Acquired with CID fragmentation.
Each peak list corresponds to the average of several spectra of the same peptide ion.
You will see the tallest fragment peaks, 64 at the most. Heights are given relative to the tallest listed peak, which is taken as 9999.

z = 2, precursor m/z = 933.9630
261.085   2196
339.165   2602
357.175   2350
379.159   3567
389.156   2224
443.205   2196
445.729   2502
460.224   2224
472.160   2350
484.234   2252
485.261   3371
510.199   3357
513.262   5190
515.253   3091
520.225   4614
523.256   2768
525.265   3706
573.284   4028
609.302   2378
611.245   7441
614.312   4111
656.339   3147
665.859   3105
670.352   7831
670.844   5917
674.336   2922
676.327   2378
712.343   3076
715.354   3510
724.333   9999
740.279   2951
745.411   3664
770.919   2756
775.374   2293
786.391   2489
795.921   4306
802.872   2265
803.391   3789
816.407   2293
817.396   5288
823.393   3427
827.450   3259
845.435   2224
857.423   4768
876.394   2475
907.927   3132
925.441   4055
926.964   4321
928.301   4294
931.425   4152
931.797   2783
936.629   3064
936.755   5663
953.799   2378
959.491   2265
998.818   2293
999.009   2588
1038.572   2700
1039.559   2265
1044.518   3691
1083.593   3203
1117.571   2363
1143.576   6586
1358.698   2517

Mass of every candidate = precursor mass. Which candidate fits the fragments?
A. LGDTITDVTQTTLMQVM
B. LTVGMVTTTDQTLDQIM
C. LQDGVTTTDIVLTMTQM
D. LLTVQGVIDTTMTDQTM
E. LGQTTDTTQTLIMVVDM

Option C, LQDGVTTTDIVLTMTQM. b and y ions with a match: 2 for A, 0 for B, 13 for C, 1 for D and 0 for E.

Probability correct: 99%
Ions assigned: y3 at 379.159, y4 at 510.199, y5 at 611.245, y6 at 724.333, y7 at 823.393, b3 at 357.175, b5 at 513.262, b6 at 614.312, b7 at 715.354, b8 at 816.407, b9 at 931.425, b10 at 1044.518, b11 at 1143.576, y2-NH3 at 261.085, b3-H2O at 339.165, a5 at 485.261, p-NH3 2+ at 925.441